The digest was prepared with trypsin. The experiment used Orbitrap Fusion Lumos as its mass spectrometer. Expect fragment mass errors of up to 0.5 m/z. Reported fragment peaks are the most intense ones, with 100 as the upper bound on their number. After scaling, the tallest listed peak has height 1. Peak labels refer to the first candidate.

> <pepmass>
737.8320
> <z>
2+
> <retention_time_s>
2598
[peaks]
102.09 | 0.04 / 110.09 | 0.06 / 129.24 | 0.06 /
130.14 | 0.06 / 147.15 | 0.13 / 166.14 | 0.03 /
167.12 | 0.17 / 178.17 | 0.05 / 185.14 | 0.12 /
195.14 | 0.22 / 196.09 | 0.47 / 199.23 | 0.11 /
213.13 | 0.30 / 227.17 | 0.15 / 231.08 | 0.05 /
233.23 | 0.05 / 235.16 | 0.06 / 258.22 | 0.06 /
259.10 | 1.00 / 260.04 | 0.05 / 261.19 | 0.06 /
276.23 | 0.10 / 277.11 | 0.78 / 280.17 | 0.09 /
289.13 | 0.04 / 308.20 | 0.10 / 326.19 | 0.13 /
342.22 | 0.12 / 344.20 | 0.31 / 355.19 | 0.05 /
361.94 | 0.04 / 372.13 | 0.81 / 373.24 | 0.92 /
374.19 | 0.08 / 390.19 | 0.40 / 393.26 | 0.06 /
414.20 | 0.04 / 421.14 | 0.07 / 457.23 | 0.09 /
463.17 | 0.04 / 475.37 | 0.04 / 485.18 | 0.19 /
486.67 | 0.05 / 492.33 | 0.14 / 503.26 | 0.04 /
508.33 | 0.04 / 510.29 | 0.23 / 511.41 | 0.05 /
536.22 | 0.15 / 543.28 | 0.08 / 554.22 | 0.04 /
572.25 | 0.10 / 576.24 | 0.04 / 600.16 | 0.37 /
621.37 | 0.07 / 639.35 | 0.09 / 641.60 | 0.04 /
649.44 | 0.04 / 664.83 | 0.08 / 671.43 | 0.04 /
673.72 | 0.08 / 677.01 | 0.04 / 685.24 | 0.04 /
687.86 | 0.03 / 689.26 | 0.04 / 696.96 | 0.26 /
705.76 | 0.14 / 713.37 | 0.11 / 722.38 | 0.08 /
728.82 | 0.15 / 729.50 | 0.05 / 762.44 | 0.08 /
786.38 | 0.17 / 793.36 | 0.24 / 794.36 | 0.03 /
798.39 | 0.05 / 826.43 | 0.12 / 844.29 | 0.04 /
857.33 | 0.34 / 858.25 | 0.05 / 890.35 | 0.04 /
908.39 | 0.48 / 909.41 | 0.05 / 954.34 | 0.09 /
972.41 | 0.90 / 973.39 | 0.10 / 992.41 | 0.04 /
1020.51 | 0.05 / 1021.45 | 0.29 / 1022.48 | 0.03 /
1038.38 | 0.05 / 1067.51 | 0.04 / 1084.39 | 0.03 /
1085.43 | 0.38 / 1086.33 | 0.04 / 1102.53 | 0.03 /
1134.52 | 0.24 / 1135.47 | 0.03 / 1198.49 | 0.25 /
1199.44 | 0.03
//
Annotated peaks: {"147.15": "y1 +K", "276.23": "y2 +E", "373.24": "y3 +P", "510.29": "y4 +H", "639.35": "y5 +E", "786.38": "y6 +M(ox)", "857.33": "y7 +A", "972.41": "y8 +D", "486.67": "y8^2+", "1085.43": "y9 +L", "1198.49": "y10 +L", "277.11": "b2 +EM(ox)", "390.19": "b3 +L", "503.26": "b4 +L", "689.26": "b6 +DA", "1102.53": "b9 +M(ox)EH", "130.14": "y1-NH3", "258.22": "y2-H2O", "355.19": "y3-H2O", "492.33": "y4-H2O", "621.37": "y5-H2O", "954.34": "y8-H2O", "1067.51": "y9-H2O", "259.10": "b2-H2O", "372.13": "b3-H2O", "485.18": "b4-H2O", "1084.39": "b9-H2O", "102.09": "a1", "475.37": "a4", "728.82": "parent-H2O^2+", "110.09": "imm. H", "374.19": "y3 isotope", "511.41": "y4 isotope", "858.25": "y7 isotope", "973.39": "y8 isotope", "1086.33": "y9 isotope"}
Call: EM(ox)LLDAM(ox)EHPEK
Est. probability: 99%
Molecular formula: C61H99N15O23S2; Theoretical neutral mass: 1473.6480 Da; Mass error: +1.0 ppm; Share of listed intensity explained: 54%; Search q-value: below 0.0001; Measured neutral mass: 1473.649 Da